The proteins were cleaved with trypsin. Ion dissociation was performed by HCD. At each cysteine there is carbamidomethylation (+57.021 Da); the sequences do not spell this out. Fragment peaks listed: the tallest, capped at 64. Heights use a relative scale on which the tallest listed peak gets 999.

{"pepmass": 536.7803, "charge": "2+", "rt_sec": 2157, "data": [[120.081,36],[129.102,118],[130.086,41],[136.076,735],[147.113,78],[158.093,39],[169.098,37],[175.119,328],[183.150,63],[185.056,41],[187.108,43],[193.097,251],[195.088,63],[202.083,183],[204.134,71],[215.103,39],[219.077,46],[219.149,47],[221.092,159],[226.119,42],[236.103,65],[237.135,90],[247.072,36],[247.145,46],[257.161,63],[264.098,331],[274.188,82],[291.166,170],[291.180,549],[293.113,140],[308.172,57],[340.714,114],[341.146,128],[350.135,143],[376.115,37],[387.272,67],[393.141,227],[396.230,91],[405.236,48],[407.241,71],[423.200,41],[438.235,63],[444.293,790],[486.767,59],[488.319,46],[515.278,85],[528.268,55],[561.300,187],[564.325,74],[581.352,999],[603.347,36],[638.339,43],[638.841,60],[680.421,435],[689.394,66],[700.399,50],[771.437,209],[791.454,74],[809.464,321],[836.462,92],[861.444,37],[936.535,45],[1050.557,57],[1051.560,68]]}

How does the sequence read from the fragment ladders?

Neutral precursor mass: 1071.546 Da, from m/z 536.7803 at charge 2+.

y series read C-terminus first; origin at water plus a proton (19.018):
y1 175.119: +156.101 = R
y2 274.188: +99.069 = V
y3 387.272: +113.084 = L/I
y4 444.293: +57.021 = G
y5 581.352: +137.059 = H
y6 680.421: +99.069 = V
y7 809.464: +129.043 = E
Step from the last y ion to MH+: 263.09 = residues left unassigned

With a proton (1.007) as the starting point, the b ladder from the N-terminus reads:
b ion 264.098: +263.091 = residues left unassigned
b ion 393.141: +129.043 = E

The steps fix [gap 263.091]EVHGLVR, where a mass stands for residues that they leave open. Mass does not tell L from I, so L stands for either.

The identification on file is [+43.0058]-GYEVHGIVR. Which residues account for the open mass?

- [+43.0058]-GY: calculated 263.091, observed 263.091
The peptide's calculated mass is 1071.546 Da.

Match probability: 0.99
Peak assignments:
136.076 → imm(Y)
158.093 → y1-NH3+
175.119 → y1+
195.088 → int. HG
236.103 → a2+
237.135 → int. VH
257.161 → y2-NH3+
264.098 → b2+
274.188 → y2+
291.180 → y5++
293.113 → int. YE
308.172 → int. HGI
340.714 → y6++
387.272 → y3+
393.141 → b3+
396.230 → y7-H2O++
405.236 → y7++
407.241 → int. VHGI
423.200 → int. EVHG
444.293 → y4+
486.767 → y8++
528.268 → prec-NH3++
564.325 → y5-NH3+
581.352 → y5+
680.421 → y6+
791.454 → y7-H2O+
809.464 → y7+